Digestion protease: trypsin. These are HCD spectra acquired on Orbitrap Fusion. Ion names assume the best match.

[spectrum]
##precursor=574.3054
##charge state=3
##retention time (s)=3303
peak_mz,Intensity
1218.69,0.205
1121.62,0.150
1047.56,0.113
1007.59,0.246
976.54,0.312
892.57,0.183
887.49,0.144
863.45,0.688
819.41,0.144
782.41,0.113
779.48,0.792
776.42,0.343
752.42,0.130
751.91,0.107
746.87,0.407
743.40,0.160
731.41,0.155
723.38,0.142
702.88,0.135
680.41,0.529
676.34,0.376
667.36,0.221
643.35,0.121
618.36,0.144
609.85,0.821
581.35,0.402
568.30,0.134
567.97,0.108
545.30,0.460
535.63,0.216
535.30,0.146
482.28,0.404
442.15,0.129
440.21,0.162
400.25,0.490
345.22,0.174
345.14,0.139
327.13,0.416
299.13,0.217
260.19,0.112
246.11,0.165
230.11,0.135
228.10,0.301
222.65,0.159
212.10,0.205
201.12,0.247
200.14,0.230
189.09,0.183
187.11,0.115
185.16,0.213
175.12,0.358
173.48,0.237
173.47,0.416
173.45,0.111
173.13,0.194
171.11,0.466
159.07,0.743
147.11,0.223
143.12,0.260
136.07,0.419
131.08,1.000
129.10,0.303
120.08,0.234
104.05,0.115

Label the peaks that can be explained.
mz,ion
131.08,a_2
143.12,internal GL-CO
159.07,b_2
171.11,internal GL
175.12,y_1
212.10,internal PN
228.10,b_3-H2O
230.11,internal ASA
246.11,b_3
299.13,b_4-H2O
327.13,internal DPN
345.14,internal SAAD
345.22,y_3
440.21,internal PNDI
442.15,internal DPND
482.28,y_4
581.35,y_5
609.85,y_11++
667.36,y_12++
680.41,y_6
702.88,y_13++
779.48,y_7
892.57,y_8
1007.59,y_9
1121.62,y_10
1218.69,y_11

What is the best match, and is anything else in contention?
1) SASAADPNDIVVVHGLR, 99%

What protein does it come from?
3-ketoacyl-peroxisomal (ROHU_028456, A0A498LP08), residues 5 to 21; number of other genes with the same peptide: 1.

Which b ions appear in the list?
b2 and b3.

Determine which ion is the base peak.
m/z 131.08 is labelled a_2, which refers to the first 2 residues (SA), charge 1+, minus CO.

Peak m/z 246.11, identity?
At m/z 246.11: b_3, corresponding to the first 3 residues (SAS), charge 1+.